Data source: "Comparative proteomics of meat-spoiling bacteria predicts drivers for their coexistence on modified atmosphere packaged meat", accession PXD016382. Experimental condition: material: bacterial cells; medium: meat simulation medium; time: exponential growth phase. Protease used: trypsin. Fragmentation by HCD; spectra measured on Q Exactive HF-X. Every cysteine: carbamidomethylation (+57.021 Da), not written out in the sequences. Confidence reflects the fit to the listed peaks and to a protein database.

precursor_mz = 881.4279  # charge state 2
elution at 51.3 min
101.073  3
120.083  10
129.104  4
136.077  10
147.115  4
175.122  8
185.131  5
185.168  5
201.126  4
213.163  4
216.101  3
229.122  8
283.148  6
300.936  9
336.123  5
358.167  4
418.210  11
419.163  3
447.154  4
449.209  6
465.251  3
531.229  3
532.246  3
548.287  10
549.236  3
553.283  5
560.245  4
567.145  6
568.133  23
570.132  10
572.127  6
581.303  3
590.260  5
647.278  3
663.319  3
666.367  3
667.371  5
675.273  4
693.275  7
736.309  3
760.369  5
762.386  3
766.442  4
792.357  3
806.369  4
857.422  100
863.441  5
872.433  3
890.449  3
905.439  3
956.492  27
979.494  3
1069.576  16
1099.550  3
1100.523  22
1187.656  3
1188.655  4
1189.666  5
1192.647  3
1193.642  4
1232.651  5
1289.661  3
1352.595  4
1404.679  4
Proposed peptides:
#1 LDEN[+0.9840]GYIVPGLGDAGDR: 0.99
Mods: deamidation on N4
Mass error: +11.1 ppm
Share of listed intensity explained: 53%
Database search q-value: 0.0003
Measured neutral mass: 1760.841 Da
Peak assignments:
101.073  3 none
120.083  10 none
129.104  4 none
136.077  10 imm. Y
147.115  4 none
175.122  8 y1
185.131  5 none
185.168  5 internal-IV-CO
201.126  4 a2
213.163  4 internal-IV
216.101  3 none
229.122  8 b2
283.148  6 none
300.936  9 none
336.123  5 internal-N[+0.9840]GY
358.167  4 b3
418.210  11 y4
419.163  3 none
447.154  4 none
449.209  6 internal-N[+0.9840]GYI
465.251  3 none
531.229  3 none
532.246  3 none
548.287  10 none
549.236  3 none
553.283  5 none
560.245  4 none
567.145  6 none
568.133  23 none
570.132  10 none
572.127  6 none
581.303  3 none
590.260  5 y6
647.278  3 none
663.319  3 none
666.367  3 none
667.371  5 none
675.273  4 b6-H2O
693.275  7 b6
736.309  3 none
760.369  5 y8
762.386  3 none
766.442  4 none
792.357  3 none
806.369  4 b7
857.422  100 y9
863.441  5 none
872.433  3 parent-H2O²⁺
890.449  3 none
905.439  3 b8
956.492  27 y10
979.494  3 none
1069.576  16 y11
1099.550  3 none
1100.523  22 none
1187.656  3 none
1188.655  4 none
1189.666  5 none
1192.647  3 none
1193.642  4 none
1232.651  5 y12
1289.661  3 y13
1352.595  4 none
1404.679  4 none